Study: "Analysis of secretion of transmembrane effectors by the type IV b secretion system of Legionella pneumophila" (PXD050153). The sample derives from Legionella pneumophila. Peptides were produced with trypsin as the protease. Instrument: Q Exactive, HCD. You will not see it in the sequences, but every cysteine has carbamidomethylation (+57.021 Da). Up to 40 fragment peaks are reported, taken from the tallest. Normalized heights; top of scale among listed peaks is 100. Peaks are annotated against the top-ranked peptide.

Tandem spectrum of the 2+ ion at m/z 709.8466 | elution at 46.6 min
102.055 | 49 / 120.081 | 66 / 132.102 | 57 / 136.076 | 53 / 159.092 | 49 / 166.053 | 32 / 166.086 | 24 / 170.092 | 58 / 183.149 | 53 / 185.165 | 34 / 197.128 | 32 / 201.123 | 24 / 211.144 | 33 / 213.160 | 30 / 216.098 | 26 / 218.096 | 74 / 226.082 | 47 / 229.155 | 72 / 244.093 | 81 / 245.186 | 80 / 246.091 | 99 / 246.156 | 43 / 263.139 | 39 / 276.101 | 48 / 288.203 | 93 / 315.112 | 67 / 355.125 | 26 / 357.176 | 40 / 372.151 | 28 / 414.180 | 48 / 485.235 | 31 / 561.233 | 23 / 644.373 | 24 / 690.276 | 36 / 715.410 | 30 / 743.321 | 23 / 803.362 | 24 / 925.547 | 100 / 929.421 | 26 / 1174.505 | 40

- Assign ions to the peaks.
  {"y1 +L": 132.102, "y2 +L": 245.186, "b2 +NM": 246.091, "b5 +SVE": 561.233, "b6 +E": 690.276, "b7 +L": 803.362, "b10 +QNE": 1174.505, "b3-H2O": 315.112, "b4-H2O": 414.180, "a2": 218.096, "internal NEL": 357.176, "internal QNE": 372.151, "internal ELQN": 485.235, "imm(E)": 102.055}

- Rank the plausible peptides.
  NMSVEELQNELL
Conf.: secure
Not ruled out: none found